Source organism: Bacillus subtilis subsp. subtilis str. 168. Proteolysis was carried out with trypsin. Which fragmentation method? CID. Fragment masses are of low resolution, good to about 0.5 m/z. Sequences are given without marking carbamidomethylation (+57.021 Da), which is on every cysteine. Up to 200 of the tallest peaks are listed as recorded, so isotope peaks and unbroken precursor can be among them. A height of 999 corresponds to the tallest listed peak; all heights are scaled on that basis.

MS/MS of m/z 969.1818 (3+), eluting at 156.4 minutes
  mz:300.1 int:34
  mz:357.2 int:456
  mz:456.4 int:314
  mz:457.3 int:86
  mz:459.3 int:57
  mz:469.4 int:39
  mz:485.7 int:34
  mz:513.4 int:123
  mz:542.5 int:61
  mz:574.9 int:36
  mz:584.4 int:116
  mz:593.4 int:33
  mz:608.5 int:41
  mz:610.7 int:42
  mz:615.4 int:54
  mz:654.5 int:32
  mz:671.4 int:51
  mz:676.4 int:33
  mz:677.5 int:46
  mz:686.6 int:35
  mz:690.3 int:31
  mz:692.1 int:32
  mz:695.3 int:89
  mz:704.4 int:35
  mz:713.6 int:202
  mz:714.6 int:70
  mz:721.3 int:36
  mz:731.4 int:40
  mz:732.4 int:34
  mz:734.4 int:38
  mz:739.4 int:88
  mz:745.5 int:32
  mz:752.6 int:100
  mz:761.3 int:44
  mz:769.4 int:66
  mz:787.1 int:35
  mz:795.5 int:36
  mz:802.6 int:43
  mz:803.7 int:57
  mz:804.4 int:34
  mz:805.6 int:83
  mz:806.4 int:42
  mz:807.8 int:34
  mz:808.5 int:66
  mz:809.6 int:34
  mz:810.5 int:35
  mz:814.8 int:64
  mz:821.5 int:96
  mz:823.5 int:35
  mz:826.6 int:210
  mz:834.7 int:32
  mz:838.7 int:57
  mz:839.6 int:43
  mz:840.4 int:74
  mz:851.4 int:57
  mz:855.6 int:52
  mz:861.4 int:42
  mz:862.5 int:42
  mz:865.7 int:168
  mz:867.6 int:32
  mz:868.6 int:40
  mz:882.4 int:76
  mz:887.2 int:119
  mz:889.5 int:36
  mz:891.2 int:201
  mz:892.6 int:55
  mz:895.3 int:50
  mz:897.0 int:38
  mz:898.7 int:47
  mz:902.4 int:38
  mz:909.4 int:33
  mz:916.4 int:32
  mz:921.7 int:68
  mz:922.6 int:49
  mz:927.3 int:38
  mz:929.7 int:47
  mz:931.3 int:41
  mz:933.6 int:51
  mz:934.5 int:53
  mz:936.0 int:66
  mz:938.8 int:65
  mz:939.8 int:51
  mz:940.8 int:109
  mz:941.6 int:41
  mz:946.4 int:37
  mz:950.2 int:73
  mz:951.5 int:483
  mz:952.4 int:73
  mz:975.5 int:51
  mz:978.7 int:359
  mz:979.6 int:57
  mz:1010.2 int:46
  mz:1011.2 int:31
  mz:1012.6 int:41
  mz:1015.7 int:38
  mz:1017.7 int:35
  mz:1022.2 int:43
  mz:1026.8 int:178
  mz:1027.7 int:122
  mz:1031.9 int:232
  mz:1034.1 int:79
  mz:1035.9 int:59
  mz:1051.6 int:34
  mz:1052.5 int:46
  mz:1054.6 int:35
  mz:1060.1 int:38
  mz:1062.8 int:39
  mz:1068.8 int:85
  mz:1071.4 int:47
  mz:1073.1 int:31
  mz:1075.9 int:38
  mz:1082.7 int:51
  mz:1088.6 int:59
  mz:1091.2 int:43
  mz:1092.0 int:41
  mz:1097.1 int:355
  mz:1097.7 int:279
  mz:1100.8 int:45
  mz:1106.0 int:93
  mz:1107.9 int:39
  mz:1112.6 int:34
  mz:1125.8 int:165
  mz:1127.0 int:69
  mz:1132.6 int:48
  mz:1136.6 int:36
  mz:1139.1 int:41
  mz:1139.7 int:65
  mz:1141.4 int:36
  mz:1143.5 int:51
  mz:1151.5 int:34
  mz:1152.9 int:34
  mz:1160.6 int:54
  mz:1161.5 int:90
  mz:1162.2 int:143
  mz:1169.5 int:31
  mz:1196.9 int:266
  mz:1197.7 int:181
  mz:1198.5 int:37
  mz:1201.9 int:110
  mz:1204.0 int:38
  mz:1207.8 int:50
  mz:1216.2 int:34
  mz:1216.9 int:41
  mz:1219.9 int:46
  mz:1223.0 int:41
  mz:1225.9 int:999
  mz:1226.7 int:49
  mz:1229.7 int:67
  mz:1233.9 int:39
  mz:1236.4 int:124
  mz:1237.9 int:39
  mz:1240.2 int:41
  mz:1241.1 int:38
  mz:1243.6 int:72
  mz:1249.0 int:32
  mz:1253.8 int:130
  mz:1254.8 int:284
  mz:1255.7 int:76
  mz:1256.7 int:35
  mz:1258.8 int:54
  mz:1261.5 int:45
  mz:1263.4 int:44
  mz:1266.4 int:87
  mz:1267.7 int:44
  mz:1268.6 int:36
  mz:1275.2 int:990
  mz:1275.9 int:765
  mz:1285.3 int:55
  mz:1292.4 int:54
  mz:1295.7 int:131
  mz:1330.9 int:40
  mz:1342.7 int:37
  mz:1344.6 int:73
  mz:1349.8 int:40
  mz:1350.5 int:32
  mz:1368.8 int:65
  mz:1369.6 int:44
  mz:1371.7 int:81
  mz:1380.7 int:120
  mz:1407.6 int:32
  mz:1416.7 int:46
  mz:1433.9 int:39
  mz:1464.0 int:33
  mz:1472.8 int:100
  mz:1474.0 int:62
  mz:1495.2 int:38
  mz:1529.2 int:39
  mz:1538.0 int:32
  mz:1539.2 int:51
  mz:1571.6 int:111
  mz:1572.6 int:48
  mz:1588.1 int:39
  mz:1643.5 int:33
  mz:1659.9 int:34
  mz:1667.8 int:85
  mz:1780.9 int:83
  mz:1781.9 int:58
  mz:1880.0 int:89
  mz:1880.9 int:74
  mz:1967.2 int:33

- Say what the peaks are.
  357.2 y3; 456.4 y4; 513.4 y5; 584.4 y6; 713.6 y7; 826.6 y8; 1026.8 y10; 1538.0 y15; 752.6 b7; 865.7 b8; 978.7 b9; 1254.8 b11; 1368.8 b12; 1667.8 b15; 1880.0 b17; 940.8 b17++; 1967.2 b18; 1097.1 b20++; 1225.9 b23++; 1275.2 b24++; 1380.7 b26++; 1068.8 y20-H2O++; 1031.9 b19-H2O++; 1266.4 b24-H2O++; 891.2 y17++ or b16++; 1125.8 y11 or b10; 1371.7 y26++ or b26-H2O++; 1780.9 b16 or y17; 457.3 y4 isotope; 714.6 y7 isotope; 979.6 b9 isotope; 1027.7 y10 isotope; 1255.7 b11 isotope; 1880.9 b17 isotope

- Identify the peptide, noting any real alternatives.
  YEGVTAMLLFENPSDIVSLIEAGVPIK - near certain

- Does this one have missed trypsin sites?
  Missed sites: 0.